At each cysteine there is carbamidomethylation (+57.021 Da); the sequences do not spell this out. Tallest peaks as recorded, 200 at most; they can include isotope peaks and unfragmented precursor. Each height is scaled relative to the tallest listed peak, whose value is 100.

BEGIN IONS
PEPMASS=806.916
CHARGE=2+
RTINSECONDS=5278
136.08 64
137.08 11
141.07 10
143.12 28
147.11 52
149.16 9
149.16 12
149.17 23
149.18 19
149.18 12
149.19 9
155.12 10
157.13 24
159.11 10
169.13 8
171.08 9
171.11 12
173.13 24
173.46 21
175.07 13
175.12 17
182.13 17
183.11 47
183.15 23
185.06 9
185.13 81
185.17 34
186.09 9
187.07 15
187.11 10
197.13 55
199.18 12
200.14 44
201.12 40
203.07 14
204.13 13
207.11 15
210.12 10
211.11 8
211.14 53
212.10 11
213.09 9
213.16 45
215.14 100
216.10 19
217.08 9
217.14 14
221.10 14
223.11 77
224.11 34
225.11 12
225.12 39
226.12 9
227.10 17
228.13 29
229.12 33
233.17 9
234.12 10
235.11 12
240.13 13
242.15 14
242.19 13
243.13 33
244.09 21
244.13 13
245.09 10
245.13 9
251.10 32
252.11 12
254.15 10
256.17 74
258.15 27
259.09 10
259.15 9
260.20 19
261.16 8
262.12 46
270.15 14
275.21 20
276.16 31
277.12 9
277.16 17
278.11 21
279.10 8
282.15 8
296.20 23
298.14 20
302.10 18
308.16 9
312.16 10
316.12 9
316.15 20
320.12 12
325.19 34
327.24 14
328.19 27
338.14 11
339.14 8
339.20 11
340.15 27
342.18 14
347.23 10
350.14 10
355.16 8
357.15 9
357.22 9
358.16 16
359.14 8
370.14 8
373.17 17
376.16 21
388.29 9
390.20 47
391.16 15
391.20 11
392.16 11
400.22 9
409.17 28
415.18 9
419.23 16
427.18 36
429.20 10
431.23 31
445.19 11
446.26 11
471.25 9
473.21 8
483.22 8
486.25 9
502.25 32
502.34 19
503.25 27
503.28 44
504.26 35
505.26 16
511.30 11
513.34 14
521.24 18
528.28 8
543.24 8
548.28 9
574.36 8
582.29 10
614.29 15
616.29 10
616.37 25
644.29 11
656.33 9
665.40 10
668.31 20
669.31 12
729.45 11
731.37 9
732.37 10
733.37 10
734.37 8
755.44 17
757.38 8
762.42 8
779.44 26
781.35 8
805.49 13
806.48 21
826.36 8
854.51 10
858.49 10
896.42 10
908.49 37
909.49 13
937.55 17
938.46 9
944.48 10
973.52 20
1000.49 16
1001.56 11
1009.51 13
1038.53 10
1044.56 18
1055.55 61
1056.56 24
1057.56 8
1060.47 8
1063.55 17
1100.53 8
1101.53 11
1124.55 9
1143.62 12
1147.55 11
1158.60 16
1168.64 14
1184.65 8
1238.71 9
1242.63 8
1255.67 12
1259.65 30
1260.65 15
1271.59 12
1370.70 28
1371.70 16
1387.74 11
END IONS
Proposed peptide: ELDSLFENYNLKK [99%]
PTMs: none
Chemical formula: C73H113N17O24
Explained intensity: 22%
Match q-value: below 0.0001
From protein: Hydrolase, alpha/beta domain protein (HMPREF0397_0645, D5RBR0)
Species: Fusobacterium nucleatum
Fragment ions: y1 147.11, y2 275.21, y3 388.29, y4 502.34, y5 665.40, y6 779.44, y7 908.49, y8 1055.55, y8^2 528.28, y9 1168.64, y10 1255.67, y11 1370.70, b2 243.13, b3 358.16, b4 445.19, y6-NH3 762.42, y8-NH3 1038.53, b2-H2O 225.12, b3-H2O 340.15, b4-H2O 427.18, a2 215.14, int LDS-H2O 298.14, int LDS 316.15, int FEN 391.16, int YNL 391.20, int NYN 392.16, imm. Y 136.08, imm. Y+i 137.08, y7+i 909.49, y8+i 1056.56, y8+2i 1057.56, y11+i 1371.70

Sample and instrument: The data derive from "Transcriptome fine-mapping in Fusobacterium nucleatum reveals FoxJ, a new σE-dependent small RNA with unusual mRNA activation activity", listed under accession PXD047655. Sample from Fusobacterium nucleatum subsp. nucleatum ATCC 23726. Conditions of this sample: strain: ATCC 23726; material: cells; genome: NZ_CP028109.1. The enzyme used for digestion was trypsin. Data were collected with HCD fragmentation on Orbitrap Fusion.